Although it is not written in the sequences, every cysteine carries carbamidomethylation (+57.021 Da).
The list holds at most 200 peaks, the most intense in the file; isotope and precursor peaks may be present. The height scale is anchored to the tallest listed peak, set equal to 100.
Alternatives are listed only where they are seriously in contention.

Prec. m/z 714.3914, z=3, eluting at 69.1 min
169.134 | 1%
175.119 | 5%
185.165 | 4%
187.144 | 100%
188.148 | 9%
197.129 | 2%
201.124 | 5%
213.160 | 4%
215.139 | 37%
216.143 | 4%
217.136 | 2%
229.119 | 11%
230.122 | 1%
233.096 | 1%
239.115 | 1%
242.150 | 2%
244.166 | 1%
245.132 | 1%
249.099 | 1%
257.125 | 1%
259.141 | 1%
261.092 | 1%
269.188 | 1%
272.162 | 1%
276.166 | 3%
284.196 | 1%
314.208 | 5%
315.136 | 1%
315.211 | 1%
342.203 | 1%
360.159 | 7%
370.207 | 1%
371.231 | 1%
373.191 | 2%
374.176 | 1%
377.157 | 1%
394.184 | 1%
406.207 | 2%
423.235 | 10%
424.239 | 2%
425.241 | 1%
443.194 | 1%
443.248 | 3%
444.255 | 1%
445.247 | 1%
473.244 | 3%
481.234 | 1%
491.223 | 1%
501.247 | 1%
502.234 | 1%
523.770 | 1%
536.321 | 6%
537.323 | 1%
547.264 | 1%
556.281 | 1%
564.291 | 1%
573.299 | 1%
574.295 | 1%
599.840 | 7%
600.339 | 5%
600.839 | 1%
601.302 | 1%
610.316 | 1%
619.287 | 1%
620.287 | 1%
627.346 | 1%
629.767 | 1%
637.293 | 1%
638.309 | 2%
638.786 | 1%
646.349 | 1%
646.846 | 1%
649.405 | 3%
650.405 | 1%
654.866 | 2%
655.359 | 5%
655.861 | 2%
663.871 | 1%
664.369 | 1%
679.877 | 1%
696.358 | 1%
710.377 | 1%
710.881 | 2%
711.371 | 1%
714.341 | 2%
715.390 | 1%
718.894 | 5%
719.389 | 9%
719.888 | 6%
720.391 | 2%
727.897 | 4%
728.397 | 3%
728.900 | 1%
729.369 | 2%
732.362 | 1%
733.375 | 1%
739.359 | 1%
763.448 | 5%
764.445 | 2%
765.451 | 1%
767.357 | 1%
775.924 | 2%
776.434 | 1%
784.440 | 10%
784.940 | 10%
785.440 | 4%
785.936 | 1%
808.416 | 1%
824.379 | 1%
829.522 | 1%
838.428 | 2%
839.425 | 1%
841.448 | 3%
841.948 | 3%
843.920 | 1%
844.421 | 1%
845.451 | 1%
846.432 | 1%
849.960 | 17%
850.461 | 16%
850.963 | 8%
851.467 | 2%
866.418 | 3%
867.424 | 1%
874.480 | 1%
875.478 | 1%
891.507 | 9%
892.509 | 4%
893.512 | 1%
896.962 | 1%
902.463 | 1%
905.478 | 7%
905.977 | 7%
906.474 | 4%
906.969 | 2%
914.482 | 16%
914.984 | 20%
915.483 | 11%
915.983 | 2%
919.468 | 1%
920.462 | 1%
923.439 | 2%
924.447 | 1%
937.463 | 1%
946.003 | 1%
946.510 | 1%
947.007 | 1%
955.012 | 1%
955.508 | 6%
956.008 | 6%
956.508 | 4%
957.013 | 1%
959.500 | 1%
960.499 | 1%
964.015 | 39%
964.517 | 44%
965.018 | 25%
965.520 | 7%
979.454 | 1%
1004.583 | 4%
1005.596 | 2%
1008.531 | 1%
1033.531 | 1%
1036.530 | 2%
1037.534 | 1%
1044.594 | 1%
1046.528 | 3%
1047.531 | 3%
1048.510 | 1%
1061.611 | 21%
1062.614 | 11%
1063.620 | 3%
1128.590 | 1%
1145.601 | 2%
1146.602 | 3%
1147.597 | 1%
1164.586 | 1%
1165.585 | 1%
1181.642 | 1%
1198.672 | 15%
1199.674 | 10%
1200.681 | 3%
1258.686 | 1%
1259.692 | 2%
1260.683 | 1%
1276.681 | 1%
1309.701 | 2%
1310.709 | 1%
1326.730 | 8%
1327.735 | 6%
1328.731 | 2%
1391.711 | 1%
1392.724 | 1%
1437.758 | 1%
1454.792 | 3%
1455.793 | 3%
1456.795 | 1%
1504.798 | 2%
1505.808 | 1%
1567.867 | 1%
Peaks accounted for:
m/z 187.144: a2
m/z 964.517: y16++ iso1
m/z 964.015: y16++
m/z 215.139: b2
m/z 965.018: y16++ iso2
m/z 1061.611: y9
m/z 914.984: y15++ iso1
m/z 849.960: y14++
m/z 850.461: y14++ iso1
m/z 914.482: y15++
m/z 1198.672: y10
m/z 915.483: y15++ iso2
m/z 1062.614: y9 iso1
m/z 229.119: VE internal
m/z 784.440: y13++
m/z 423.235: y3
m/z 1199.674: y10 iso1
m/z 784.940: y13++ iso1
m/z 891.507: y7
m/z 719.389: y12-NH3++
m/z 188.148: a2 iso1
m/z 1326.730: y11
m/z 850.963: y14++ iso2
m/z 905.977: y15-H2O++ iso1
m/z 965.520: y16++ iso3
m/z 905.478: y15-H2O++
m/z 599.840: y10++
m/z 360.159: VEM internal
m/z 536.321: y4
m/z 956.008: y16-NH3++ iso1
m/z 955.508: y16-NH3++
m/z 719.888: y12-NH3++ iso1
m/z 1327.735: y11 iso1
m/z 201.124: VE-CO internal
m/z 763.448: y6
m/z 314.208: b3
m/z 600.339: y10++ iso1
m/z 175.119: y1
m/z 655.359: y11-NH3++
m/z 718.894: y12-H2O++
m/z 892.509: y7 iso1
m/z 906.474: y15-H2O++ iso2
m/z 185.165: IV-CO internal
m/z 216.143: b2 iso1
m/z 727.897: y12++
m/z 785.440: y13++ iso2
m/z 213.160: IV internal
m/z 956.508: y16-NH3++ iso2
m/z 1004.583: y8
m/z 443.248: b4
m/z 1063.620: y9 iso2
m/z 1454.792: y12
m/z 276.166: y2
m/z 649.405: y5
m/z 1455.793: y12 iso1
m/z 841.448: y14-NH3++
m/z 728.397: y12++ iso1
m/z 1200.681: y10 iso2
m/z 841.948: y14-NH3++ iso1
m/z 473.244: IVEM internal
m/z 915.983: y15++ iso3
m/z 242.150: LQ internal
m/z 654.866: y11-H2O++
m/z 655.861: y11-NH3++ iso1
m/z 1309.701: y11-NH3
m/z 424.239: y3 iso1
m/z 373.191: MLQ internal
m/z 764.445: y6 iso1
m/z 217.136: ML-CO internal
m/z 1328.731: y11 iso2
m/z 720.391: y12-NH3++ iso2
m/z 1005.596: y8 iso1
m/z 775.924: y13-NH3++
m/z 906.969: y15-H2O++ iso3
m/z 197.129: b2-H2O
m/z 851.467: y14++ iso3
m/z 406.207: y3-NH3
m/z 776.434: y13-NH3++ iso1
m/z 261.092: EM internal
m/z 728.900: y12++ iso2
m/z 955.012: y16-H2O++
m/z 257.125: QQ internal
m/z 502.234: EMLQ internal
m/z 259.141: y2-NH3
m/z 245.132: ML internal
m/z 370.207: LQQ internal
m/z 663.871: y11++
m/z 537.323: y4 iso1
m/z 600.839: y10++ iso2
m/z 425.241: y3 iso2
m/z 874.480: y7-NH3
m/z 1310.709: y11-NH3 iso1
m/z 230.122: VE internal iso1
m/z 574.295: b5
m/z 233.096: EM-CO internal
m/z 664.369: y11++ iso1
m/z 893.512: y7 iso2
m/z 650.405: y5 iso1
m/z 1437.758: y12-NH3
m/z 556.281: b5-H2O
m/z 765.451: y6 iso2
m/z 374.176: EML internal
m/z 342.203: IVE internal
m/z 501.247: MLQQ internal
m/z 957.013: y16-NH3++ iso3
m/z 785.936: y13++ iso3
m/z 1456.795: y12 iso2
m/z 1567.867: y13
m/z 394.184: QQH internal
m/z 315.211: b3 iso1
m/z 1181.642: y10-NH3
m/z 875.478: y7-NH3 iso1
m/z 1044.594: y9-NH3
m/z 444.255: b4 iso1
Ranked matches:
1. TIVEMLQQHGIQNLIFTR (prob. 99%)
Molecular formula: C95H157N27O27S; Calculated monoisotopic mass: 2140.1463 Da; Error: +2.8 ppm; Explained intensity: 89%; Bonds covered: 16 of 17; Protein match: Thymidylate kinase (tmk, Q7N391); Residues: 22-39; Species: Photorhabdus laumondii
Probable co-eluting peptide: ELEHQLNDSGTSAIVIVSNFAHTLEK, 4+, precursor 713.87. Ions: y5 627.346, b5 637.293, y7 845.451, y8 959.500, b8 979.454, y9 1046.528, y10 1145.601, y11 1258.686

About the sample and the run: The origin of the sample is Photorhabdus laumondii. The study examines how the Hfq-dependent small RNA ArcZ controls specialized metabolite production in entomopathogenic bacteria by base-pairing with the mRNA of the repressor HexA. Label-free proteomics of bacterial cell pellets was used alongside transcriptomics to describe the regulon. Cleavage enzyme: trypsin. Mass spectrometer used: Q Exactive.